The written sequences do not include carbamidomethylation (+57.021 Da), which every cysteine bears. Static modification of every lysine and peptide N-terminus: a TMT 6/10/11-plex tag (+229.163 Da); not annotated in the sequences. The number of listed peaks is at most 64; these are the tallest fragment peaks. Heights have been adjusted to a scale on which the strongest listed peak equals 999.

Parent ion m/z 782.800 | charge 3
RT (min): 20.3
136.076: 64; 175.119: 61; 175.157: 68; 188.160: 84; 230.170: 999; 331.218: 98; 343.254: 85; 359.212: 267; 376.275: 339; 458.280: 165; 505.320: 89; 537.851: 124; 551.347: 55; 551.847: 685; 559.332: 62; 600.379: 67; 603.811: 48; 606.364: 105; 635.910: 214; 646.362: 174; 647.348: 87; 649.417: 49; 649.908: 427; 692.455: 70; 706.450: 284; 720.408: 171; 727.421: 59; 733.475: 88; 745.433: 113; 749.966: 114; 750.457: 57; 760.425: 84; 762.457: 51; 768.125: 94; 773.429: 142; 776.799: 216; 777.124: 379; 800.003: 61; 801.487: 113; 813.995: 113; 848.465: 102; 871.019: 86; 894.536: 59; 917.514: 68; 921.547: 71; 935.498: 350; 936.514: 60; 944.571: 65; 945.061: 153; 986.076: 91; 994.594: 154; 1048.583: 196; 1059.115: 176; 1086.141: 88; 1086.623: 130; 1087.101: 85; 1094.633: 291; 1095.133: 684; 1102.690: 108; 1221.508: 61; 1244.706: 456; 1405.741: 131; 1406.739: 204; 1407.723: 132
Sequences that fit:
1) EVTSVKPVLSQNTEK, 99%
PTMs: only the fixed ones
Calculated monoisotopic mass: 2345.3775 Da
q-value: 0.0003
Precursor neutral mass: 2345.378 Da
Residues the ladder does not order: none
Labelled peaks: 230.17 tag ion; 551.85 b6^2; 1244.71 y9; 649.91 b8^2; 777.12 prec-NH3^3; 935.50 y6; 376.28 y1; 706.45 b9^2; 359.21 b1; 776.80 prec-H2O^3; 1048.58 y7; 646.36 b4; 720.41 y4; 458.28 b2; 994.59 y14^2; 945.06 y13^2; 749.97 b10^2; 745.43 b5; 801.49 y10^2; 814.00 b11^2; 1102.69 b6; 606.36 y3; 848.47 y5; 331.22 a1; 505.32 y2; 871.02 b12^2; 921.55 b13^2; 600.38 b7^2; 559.33 b3; 894.54 y12^2; 727.42 b5-H2O

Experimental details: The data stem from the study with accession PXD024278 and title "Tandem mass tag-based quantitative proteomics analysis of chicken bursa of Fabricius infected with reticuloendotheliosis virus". The biological material was derived from Gallus gallus. Experimental condition: strain: specific-pathogen-free chicken; material: bursa of Fabricius; fraction: 5. Digestion was done with trypsin. Precursors were fragmented using HCD; instrument: Q Exactive Plus.